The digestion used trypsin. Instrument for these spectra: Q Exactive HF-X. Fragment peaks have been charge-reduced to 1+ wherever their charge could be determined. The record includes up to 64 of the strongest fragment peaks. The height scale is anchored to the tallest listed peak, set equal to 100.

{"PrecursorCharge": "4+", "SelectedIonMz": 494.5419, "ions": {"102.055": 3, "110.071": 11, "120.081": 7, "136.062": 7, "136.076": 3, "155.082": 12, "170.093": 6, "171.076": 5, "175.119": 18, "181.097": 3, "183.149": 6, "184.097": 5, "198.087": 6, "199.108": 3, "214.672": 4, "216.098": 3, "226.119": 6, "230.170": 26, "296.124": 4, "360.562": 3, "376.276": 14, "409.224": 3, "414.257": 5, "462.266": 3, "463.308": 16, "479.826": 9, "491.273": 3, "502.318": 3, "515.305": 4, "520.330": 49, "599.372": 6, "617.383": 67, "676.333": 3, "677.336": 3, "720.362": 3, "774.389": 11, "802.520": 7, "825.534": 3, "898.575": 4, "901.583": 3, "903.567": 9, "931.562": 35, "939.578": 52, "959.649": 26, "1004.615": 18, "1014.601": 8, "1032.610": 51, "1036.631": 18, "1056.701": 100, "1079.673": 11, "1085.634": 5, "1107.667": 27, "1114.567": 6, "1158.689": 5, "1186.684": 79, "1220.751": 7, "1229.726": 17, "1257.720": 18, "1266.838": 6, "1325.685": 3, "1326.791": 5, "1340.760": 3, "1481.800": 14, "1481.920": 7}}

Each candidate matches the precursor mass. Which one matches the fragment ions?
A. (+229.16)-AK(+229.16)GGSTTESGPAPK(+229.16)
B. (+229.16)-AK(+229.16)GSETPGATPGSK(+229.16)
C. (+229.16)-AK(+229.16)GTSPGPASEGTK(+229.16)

Choose B, (+229.16)-AK(+229.16)GSETPGATPGSK(+229.16). For the b and y ions, the match counts are 1 for A, 9 for B and 2 for C.

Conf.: 0.99
Ions assigned:
- y1 +K(+229.16), 376.276
- y2 +S, 463.308
- y3 +G, 520.330
- y4 +P, 617.383
- b4, 802.520
- b5 +E, 931.562
- b6 +T, 1032.610
- b8 +PG, 1186.684
- b9 +A, 1257.720
- y3-H2O, 502.318
- y4-H2O, 599.372
- b6-H2O, 1014.601
- b10-H2O, 1340.760
- a5, 903.567
- a6, 1004.615
- a8, 1158.689
- a9, 1229.726
- internal PG, 155.082
- internal TP-H2O, 181.097
- internal TP, 199.108
- internal PGA, 226.119
- imm. E, 102.055
- tag ion, 230.170